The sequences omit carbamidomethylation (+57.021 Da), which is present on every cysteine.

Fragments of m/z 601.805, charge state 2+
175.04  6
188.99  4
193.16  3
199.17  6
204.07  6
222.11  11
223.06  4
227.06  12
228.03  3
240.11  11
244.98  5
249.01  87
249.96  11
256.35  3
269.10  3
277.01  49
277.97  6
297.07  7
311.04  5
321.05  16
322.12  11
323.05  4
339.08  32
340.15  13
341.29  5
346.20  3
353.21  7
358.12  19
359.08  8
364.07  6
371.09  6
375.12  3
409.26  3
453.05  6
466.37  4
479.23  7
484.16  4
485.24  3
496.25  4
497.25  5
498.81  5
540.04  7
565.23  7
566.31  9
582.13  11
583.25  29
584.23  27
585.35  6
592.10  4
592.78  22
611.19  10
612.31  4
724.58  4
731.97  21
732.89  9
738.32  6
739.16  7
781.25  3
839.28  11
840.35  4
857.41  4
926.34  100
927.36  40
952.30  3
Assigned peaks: 409.26 (y3 +YVK); 496.25 (y4 +S); 611.19 (y5 +D); 839.28 (y7 +DI); 926.34 (y8 +S); 277.01 (b2 +YI); 364.07 (b3 +S); 346.20 (b3-18); 249.01 (a2); 592.78 (parent-18^2); 612.31 (y5 isotope); 840.35 (y7 isotope); 927.36 (y8 isotope)
Assignment: YISDIDSYVK, probability 99%
Modified residues: none; Molecular formula: C55H83N11O19; Explained intensity: 45%; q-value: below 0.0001; Protein: Phosphotransferase RcsD (rcsD, P39838); Observed mass: 1201.595 Da

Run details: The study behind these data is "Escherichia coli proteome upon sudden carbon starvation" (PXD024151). The origin of the sample is Escherichia coli. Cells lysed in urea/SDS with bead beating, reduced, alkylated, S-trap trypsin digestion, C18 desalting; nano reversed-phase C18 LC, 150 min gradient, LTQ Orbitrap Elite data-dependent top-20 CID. The sample: material: cells. Enzymatic digestion was performed using trypsin. Peptides were fragmented with CID and the spectra were recorded on LTQ Orbitrap Elite. The fragment scans are low resolution (about ±0.5 m/z).